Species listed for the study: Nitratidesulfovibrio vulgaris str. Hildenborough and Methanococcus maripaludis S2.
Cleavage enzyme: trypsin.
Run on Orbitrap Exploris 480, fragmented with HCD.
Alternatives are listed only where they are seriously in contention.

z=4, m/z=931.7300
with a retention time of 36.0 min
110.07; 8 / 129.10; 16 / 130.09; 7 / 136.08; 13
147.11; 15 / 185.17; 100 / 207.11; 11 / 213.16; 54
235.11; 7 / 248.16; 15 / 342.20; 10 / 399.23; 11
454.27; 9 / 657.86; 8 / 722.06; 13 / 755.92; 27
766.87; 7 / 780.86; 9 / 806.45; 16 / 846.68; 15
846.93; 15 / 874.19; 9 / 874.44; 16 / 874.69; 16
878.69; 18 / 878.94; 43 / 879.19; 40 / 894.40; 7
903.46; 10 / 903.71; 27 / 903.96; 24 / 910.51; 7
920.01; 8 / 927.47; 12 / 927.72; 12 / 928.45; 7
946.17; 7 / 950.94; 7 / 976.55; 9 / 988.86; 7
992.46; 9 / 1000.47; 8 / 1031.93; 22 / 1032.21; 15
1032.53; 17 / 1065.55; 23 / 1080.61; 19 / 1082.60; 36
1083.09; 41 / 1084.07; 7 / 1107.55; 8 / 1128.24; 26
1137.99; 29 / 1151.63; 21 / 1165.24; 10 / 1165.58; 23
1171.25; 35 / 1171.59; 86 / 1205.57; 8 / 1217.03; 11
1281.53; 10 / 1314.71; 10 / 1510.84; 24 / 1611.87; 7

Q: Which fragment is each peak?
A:
ion	m/z
a2	185.17
y30(3+) iso1	1171.59
b2	213.16
y30(4+) iso1	878.94
y30(4+) iso2	879.19
y19(2+)	1082.60
y30(3+)	1171.25
y13(2+)	755.92
y31(4+) iso1	903.71
y29(3+)	1128.24
y31(4+) iso2	903.96
y13	1510.84
y27(3+)	1065.55
y10	1151.63
y9	1080.61
y30(4+)	878.69
y14(2+)	806.45
y1-18	129.10
y2	248.16
y1	147.11
Y immonium	136.08
y19(3+)	722.06
parent-17(4+) iso1	927.72
parent-17(4+)	927.47
b4	399.23
int(YA-28)	207.11
y31(4+)	903.46
b3	342.20
y11	1314.71
y17(2+)	976.55
b13(2+)	780.86
y16(2+)	920.01
b19(2+)	1107.55
b17(2+)	1000.47
H immonium	110.07
y11(2+)	657.86
y1-17	130.09
y14	1611.87
y7	910.51
y25(3+)	988.86
int(YA)	235.11
y24(3+)	946.17

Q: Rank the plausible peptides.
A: IVEGMTEQFMKEHPDINITPVYAGIYRETLTK
Probability correct: 99%
Could also be: none